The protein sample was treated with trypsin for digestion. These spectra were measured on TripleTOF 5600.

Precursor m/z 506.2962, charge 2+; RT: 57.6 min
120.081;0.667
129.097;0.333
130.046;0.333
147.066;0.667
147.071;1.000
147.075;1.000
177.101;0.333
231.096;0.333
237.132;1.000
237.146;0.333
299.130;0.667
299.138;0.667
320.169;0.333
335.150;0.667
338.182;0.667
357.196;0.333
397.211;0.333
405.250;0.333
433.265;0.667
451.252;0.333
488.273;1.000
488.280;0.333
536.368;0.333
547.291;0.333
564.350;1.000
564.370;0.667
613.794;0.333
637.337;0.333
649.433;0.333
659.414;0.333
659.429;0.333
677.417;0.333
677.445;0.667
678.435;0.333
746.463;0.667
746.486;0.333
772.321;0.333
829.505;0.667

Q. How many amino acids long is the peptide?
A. 9 residues.

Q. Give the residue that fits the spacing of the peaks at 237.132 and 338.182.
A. The gap equals 101.050 and corresponds to threonine (T), which has a residue mass of 101.048.

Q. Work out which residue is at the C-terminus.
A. Glutamine, written Q.

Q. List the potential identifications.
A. VHTILISTQ
Match probability: 0.95

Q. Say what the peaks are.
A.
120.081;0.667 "unknown"
129.097;0.333 "unknown"
130.046;0.333 "unknown"
147.066;0.667 "unknown"
147.071;1.000 "unknown"
147.075;1.000 "y1"
177.101;0.333 "unknown"
231.096;0.333 "y2-17"
237.132;1.000 "b2"
237.146;0.333 "unknown"
299.130;0.667 "unknown"
299.138;0.667 "unknown"
320.169;0.333 "b3-18"
335.150;0.667 "y3"
338.182;0.667 "b3"
357.196;0.333 "unknown"
397.211;0.333 "unknown"
405.250;0.333 "unknown"
433.265;0.667 "b8^2"
451.252;0.333 "unknown"
488.273;1.000 "unknown"
488.280;0.333 "unknown"
536.368;0.333 "unknown"
547.291;0.333 "unknown"
564.350;1.000 "b5"
564.370;0.667 "unknown"
613.794;0.333 "unknown"
637.337;0.333 "unknown"
649.433;0.333 "unknown"
659.414;0.333 "unknown"
659.429;0.333 "b6-18"
677.417;0.333 "unknown"
677.445;0.667 "b6"
678.435;0.333 "unknown"
746.463;0.667 "b7-18"
746.486;0.333 "unknown"
772.321;0.333 "unknown"
829.505;0.667 "unknown"

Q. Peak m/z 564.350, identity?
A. The peak at m/z 564.350 is b5: the first 5 residues (VHTIL), charge 1+.

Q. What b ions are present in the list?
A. b2, b3, b5, b6 and b8.

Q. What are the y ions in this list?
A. y1 and y3.